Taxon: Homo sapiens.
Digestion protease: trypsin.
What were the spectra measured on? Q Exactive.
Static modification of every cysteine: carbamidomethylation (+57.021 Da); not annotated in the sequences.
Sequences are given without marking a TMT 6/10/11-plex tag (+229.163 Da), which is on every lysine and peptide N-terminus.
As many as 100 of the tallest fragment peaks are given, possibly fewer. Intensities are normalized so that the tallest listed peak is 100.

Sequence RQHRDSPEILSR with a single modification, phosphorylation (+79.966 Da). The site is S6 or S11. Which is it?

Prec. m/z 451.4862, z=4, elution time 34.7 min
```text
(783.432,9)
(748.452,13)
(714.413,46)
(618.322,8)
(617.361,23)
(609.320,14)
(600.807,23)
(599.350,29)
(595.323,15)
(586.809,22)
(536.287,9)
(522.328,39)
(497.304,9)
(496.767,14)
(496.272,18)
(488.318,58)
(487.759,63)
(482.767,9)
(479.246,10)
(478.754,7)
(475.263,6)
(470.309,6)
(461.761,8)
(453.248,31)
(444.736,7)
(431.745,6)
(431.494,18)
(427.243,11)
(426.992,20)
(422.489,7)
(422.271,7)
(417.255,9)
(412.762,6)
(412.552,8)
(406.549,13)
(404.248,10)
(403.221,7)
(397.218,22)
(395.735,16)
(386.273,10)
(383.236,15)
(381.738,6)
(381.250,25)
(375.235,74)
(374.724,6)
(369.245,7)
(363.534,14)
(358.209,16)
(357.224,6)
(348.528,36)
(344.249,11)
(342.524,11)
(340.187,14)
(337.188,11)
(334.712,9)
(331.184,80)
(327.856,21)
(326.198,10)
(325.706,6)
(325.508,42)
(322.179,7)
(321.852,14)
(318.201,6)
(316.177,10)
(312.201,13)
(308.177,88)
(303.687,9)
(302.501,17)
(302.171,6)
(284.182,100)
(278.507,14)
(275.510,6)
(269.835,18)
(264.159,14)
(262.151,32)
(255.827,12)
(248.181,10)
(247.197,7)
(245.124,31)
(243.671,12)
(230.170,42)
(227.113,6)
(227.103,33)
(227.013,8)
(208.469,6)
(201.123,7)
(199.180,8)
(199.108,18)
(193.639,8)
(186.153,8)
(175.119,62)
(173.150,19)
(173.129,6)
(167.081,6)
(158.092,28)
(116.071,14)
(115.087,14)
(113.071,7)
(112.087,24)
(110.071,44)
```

Agreement with y3 at 375.235, y4 at 488.318 and y6 at 714.413 is found for S6 but not for S11. The modification is on S6: RQHRDS[+79.9663]PEILSR.

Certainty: secure
Peak identities:
175.119,y1 +R
262.151,y2 +S
375.235,y3 +L
488.318,y4 +I
617.361,y5 +E
714.413,y6 +P
386.273,b1 +R
193.639,b1++
326.198,b3++ +QH
404.248,b4++ +R
269.835,b4+++
461.761,b5++ +D
308.177,b5+++
158.092,y1-NH3
245.124,y2-NH3
357.224,y3-H2O
358.209,y3-NH3
470.309,y4-H2O
599.350,y5-H2O
783.432,y7-H3PO4
497.304,b2-NH3
395.735,b4-NH3++
453.248,b5-NH3++
496.272,b6-H3PO4++
609.320,b8-H3PO4++
426.992,precursor-H3PO4++++
340.187,int(PEI)
110.071,immonium H
112.087,immonium R-NH3
230.170,cleaved tag
427.243,precursor-H3PO4++++ M+1